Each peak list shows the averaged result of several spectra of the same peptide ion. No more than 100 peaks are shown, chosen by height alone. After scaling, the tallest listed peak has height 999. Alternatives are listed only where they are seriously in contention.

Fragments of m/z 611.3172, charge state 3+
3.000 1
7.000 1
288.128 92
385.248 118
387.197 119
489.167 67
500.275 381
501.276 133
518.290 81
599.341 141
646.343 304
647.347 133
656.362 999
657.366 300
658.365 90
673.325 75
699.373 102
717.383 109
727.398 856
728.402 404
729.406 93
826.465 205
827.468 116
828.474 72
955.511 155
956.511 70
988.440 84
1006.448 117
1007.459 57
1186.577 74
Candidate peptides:
1) GFTVLQAC(cam)EVAGVDIPR (prob. 99%)
Modifications: carbamidomethylation on C8
Molecular formula: C80H130N22O25S
Share of listed intensity explained: 99%
Peak labels: 656.362 y6, 727.398 y7, 728.402 y7 13C, 500.275 y4, 646.343 b6, 657.366 y6 13C, 826.465 y8, 955.511 y9, 599.341 y5, 647.347 b6 13C, 501.276 y4 13C, 387.197 b4-H2O, 385.248 y3, 1006.448 b9, 827.468 y8 13C, 717.383 b7, 699.373 b7-H2O, 729.406 y7 13C2, 288.128 b3-H2O, 658.365 y6 13C2, 988.440 b9-H2O, 518.290 b5, 1186.577 y11, 828.474 y8 13C2, 956.511 y9 13C, 489.167 int. QAC(cam)E, 1007.459 b9 13C

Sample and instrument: Source species: Zea mays. MS2 fragmentation method: CID.